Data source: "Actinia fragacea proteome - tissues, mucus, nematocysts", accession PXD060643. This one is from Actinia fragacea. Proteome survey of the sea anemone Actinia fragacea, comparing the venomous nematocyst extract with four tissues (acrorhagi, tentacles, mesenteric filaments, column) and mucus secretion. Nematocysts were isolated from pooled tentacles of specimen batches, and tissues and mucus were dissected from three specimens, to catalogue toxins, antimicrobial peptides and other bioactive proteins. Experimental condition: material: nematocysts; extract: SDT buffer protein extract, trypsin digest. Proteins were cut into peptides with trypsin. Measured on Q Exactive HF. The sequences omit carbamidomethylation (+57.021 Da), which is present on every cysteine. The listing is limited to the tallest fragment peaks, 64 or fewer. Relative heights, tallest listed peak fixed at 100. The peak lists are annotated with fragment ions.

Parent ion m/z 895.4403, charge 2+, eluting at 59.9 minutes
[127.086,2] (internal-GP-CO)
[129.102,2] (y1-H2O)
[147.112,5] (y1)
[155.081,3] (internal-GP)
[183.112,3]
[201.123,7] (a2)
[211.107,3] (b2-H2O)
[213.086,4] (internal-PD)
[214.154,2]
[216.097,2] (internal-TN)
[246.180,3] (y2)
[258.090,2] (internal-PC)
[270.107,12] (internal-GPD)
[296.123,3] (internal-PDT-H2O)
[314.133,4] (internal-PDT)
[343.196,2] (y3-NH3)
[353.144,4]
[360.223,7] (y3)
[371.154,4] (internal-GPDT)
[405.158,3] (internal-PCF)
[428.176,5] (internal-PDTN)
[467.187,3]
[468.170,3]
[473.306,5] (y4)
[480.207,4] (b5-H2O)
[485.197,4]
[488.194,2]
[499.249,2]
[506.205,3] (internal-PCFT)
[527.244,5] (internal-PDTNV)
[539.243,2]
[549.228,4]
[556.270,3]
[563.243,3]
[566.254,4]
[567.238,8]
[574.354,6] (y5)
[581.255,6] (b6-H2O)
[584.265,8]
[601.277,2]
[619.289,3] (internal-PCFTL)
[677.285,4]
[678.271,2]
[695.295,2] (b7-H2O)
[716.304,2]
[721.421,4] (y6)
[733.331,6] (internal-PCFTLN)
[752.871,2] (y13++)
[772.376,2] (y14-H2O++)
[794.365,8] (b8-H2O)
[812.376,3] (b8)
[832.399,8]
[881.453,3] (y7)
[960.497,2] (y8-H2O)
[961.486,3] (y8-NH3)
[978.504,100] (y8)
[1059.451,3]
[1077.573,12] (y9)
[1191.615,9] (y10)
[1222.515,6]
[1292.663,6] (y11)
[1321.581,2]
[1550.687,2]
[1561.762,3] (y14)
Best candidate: EVGPDTNVPCFTLNVK
ID confidence: 99%
Modifications: only the fixed ones; Elemental formula: C78H124N20O26S; Matched intensity: 75%; Bonds covered: 13 of 15; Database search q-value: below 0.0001; From protein: Uncharacterized protein LOC116287358 isoform X1 (LOC116287358, A0A6P8H366); Residues: 584-599; Order not shown by the fragments: E1-V2, P4-D5
Further peaks fit a co-eluting peptide: QITQVYGFYDECLR, charge 2, m/z 896.42; its peaks: y8 1059.451, y9 1222.515, y10 1321.581, y12 1550.687